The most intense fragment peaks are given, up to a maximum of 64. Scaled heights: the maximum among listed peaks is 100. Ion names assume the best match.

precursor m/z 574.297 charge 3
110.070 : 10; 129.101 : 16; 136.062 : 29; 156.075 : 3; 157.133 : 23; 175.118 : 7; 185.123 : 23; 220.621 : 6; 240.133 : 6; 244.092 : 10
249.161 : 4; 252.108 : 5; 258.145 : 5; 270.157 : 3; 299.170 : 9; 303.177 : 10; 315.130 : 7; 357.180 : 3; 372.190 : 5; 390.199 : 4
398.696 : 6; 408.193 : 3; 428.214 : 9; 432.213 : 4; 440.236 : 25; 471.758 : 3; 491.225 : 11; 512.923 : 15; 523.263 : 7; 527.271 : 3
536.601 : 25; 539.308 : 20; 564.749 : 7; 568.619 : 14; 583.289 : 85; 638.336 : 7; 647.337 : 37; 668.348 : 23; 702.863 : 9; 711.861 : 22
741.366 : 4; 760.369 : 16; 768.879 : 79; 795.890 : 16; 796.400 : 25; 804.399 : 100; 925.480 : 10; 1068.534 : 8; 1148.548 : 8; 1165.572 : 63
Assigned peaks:
| m/z | ion |
|---|---|
| 175.118 | y1 +R |
| 303.177 | y2 +Q |
| 440.236 | y3 +H |
| 220.621 | y3++ |
| 539.308 | y4 +V |
| 270.157 | y4++ |
| 668.348 | y5 +E |
| 796.400 | y6 +Q |
| 1068.534 | y9 +SGQ |
| 1165.572 | y10 +P |
| 583.289 | y10++ |
| 647.337 | y11++ +K |
| 711.861 | y12++ +E |
| 768.879 | y13++ +N |
| 512.923 | y13+++ |
| 804.399 | y14++ +A |
| 536.601 | y14+++ |
| 299.170 | b3 +IAN |
| 428.214 | b4 +E |
| 925.480 | b9 |
| 527.271 | b10++ +Q |
| 1148.548 | y10-NH3 |
| 638.336 | y11-H2O++ |
| 702.863 | y12-H2O++ |
| 760.369 | y13-NH3++ |
| 795.890 | y14-NH3++ |
| 390.199 | b8-H2O++ |
| 157.133 | a2 |
| 568.619 | p-NH3+++ |
| 240.133 | int(EK-H2O) |
| 244.092 | int(NE) |
| 258.145 | int(EK) |
| 315.130 | int(ANE) |
| 357.180 | int(QEV) |
| 372.190 | int(NEK) |
| 110.070 | immonium H |
Peptide call: IANEKPSGQQEVHQR (confident)
Calculated mass: 1719.8652 Da

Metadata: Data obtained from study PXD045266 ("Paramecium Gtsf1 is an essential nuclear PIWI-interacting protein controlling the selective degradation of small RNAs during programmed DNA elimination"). Taxonomy: Paramecium triaurelia. Experimental condition: strain: 51; material: whole cells; time: about 1.5 h before onset of autogamy; extract: anti-FLAG immunoprecipitation. The peptides result from digestion with trypsin. Instrument: LTQ Orbitrap Elite.